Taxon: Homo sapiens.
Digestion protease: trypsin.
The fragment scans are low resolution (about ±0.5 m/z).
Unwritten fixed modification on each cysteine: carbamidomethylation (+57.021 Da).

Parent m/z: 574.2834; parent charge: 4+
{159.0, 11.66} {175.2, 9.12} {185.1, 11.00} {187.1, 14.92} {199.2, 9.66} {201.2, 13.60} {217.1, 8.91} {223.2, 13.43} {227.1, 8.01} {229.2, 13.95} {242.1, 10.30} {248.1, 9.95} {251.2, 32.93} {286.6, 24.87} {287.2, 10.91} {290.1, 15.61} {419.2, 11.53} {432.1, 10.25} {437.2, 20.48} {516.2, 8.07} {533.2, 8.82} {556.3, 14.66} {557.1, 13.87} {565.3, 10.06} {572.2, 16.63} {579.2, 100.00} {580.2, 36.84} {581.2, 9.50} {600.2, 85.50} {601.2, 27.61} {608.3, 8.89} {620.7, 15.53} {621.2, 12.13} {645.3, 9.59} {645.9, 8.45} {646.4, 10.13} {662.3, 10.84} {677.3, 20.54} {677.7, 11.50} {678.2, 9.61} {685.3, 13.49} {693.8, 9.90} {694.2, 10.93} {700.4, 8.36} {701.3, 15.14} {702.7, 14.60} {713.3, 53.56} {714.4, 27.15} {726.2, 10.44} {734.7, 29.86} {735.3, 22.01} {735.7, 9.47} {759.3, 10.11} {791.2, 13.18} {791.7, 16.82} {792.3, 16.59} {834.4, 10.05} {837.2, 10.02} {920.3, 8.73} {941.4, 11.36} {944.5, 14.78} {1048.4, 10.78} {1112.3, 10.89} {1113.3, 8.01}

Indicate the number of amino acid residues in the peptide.
Length: 17 residues.

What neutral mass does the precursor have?
Taking the proton mass 1.00728 off the m/z and then multiplying by 4 gives 2293.104 Da.

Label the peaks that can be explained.
159.0: W immonium, 223.2: a2, 251.2: b2, 290.1: y4++, 419.2: b3-H2O or y6++, 437.2: b3, 572.2: a4, 579.2: y4, 580.2: y4 iso1, 600.2: b4, 601.2: b4 iso1, 620.7: y9++, 677.3: y10++, 685.3: a5, 713.3: b5, 714.4: b5 iso1, 734.7: y11++, 791.7: y12++, 837.2: y6, 941.4: b7, 1112.3: y8, 1113.3: y8 iso1

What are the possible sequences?
1) HLWYLLDLKQM[Oxidation]EEPCRF | confident, 99%

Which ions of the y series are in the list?
y4, y6, y8, y9, y10, y11 and y12.

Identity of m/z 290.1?
m/z 290.1 is assigned as y4++, that is, the last 4 residues (PCRF), charge 2+.

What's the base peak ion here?
m/z 579.2, ion y4, the last 4 residues (PCRF), charge 1+.